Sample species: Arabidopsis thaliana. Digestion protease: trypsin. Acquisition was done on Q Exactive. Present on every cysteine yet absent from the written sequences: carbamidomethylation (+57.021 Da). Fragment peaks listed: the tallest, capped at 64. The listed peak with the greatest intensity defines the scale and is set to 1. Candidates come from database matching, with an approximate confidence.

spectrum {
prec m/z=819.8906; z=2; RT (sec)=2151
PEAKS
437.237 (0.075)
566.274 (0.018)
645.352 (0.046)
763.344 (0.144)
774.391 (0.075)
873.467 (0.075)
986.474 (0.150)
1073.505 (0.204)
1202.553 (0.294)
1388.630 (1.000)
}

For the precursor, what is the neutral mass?
Using (m/z − 1.00728) × 2, the mass is 1637.767 Da.

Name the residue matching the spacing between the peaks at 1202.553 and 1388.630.
That is a gap of 186.077, so it matches tryptophan (W) (residue mass 186.079).

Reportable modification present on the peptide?
Modifications to report: none.

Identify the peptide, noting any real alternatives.
IHWESPDEGWIGGR - 0.99

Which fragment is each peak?
437.237	b3
566.274	b4
645.352	y6
763.344	y13(2+)
774.391	y7
986.474	y9
1073.505	y10
1202.553	y11
1388.630	y12

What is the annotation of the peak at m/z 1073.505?
Peak at m/z 1073.505, assigned y10: the last 10 residues (SPDEGWIGGR), charge 1+.